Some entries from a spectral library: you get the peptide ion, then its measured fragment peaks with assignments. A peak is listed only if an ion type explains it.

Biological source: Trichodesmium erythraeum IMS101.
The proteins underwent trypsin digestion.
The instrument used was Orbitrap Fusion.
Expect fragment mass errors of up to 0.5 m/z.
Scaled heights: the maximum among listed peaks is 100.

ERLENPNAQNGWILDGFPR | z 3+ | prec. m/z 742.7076
MZ 159.1 h 33 ann imm. W / MZ 175.1 h 12 ann y1 / MZ 255.1 h 24 ann y2-NH3 / MZ 272.2 h 20 ann y2 / MZ 399.3 h 7 ann b3 / MZ 419.2 h 6 ann y3 / MZ 427.2 h 6 ann b7^2 / MZ 462.7 h 15 ann b8^2
MZ 476.2 h 99 ann y4 / MZ 528.3 h 24 ann b4 / MZ 529.2 h 8 ann b4 13C / MZ 591.2 h 49 ann y5 / MZ 592.3 h 14 ann y5 13C / MZ 612.2 h 7 ann b11^2 / MZ 614.3 h 8 ann a5 / MZ 624.2 h 12 ann b5-H2O
MZ 625.3 h 17 ann b5-NH3 / MZ 642.3 h 92 ann b5 / MZ 704.4 h 100 ann y6 / MZ 817.4 h 77 ann y7 / MZ 836.4 h 8 ann b7-NH3 / MZ 853.4 h 32 ann b7 / MZ 854.3 h 13 ann b7 13C / MZ 896.4 h 21 ann a8
MZ 924.4 h 23 ann b8 / MZ 925.4 h 8 ann b8 13C / MZ 1003.5 h 20 ann y8 / MZ 1004.5 h 7 ann y8 13C / MZ 1052.5 h 20 ann b9 / MZ 1053.5 h 8 ann b9 13C / MZ 1060.5 h 31 ann y9 / MZ 1061.5 h 18 ann y9 13C
MZ 1174.6 h 19 ann y10 / MZ 1206.5 h 7 ann b11-NH3 / MZ 1207.4 h 6 ann b11-NH3 13C / MZ 1223.5 h 17 ann b11
Estimated confidence: confident